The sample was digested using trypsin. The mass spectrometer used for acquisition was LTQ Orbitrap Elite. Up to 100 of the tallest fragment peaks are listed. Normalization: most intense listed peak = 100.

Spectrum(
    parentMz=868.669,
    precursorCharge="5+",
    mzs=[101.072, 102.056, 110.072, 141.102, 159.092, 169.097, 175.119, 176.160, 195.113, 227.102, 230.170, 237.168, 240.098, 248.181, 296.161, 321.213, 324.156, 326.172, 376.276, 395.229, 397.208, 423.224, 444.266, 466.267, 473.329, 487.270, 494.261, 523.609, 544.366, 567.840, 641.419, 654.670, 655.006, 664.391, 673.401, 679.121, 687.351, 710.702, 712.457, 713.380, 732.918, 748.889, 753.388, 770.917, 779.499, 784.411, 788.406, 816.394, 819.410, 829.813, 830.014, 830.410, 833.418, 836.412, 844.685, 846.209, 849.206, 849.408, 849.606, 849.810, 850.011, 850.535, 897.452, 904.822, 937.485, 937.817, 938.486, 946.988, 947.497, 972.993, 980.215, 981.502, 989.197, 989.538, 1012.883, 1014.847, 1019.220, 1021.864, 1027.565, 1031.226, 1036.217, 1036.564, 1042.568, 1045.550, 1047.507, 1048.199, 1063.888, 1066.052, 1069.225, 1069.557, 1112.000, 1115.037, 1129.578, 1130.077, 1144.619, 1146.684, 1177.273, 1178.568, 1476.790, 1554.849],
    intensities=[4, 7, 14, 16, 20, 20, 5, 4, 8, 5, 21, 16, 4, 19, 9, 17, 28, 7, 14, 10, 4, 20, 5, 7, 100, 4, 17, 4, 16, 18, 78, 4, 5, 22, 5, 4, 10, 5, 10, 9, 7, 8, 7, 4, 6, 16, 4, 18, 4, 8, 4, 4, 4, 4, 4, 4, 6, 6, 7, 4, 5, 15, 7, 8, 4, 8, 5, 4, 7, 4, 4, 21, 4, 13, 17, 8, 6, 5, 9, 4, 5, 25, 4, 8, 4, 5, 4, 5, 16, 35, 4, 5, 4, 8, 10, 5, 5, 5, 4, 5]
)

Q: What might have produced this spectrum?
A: (tmt)-QEQHEEEK(tmt)APEVS(ph)PAQPK(tmt)PGVAAPPEVAPAPK(tmt), probability 99%

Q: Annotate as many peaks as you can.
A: 101.072 imm. Q, 102.056 imm. E, 110.072 imm. H, 230.170 tag ion, 237.168 y(2)++, 321.213 y(4)++, 324.156 internal PPE, 326.172 internal PEV, 376.276 y(1), 397.208 internal APEV, 423.224 internal PPEV, 473.329 y(2), 487.270 b(2), 494.261 internal PPEVA, 544.366 y(3), 567.840 y(9)++, 641.419 y(4), 712.457 y(5), 748.889 b(8)++, 779.499 internal PK(tmt)PGVA, 784.411 b(9)++, 897.452 b(11)++, 937.485 b(18)+++, 937.817 b(18)+++ isotope, 938.486 b(12)-NH3++, 946.988 b(12)++, 947.497 b(12)++ isotope, 981.502 b(13)-H3PO4++, 1021.864 b(21)+++, 1045.550 b(22)+++, 1069.225 b(23)+++, 1069.557 b(23)+++ isotope, 1129.578 b(16)-H3PO4++, 1130.077 b(16)-H3PO4++ isotope, 1178.568 b(16)++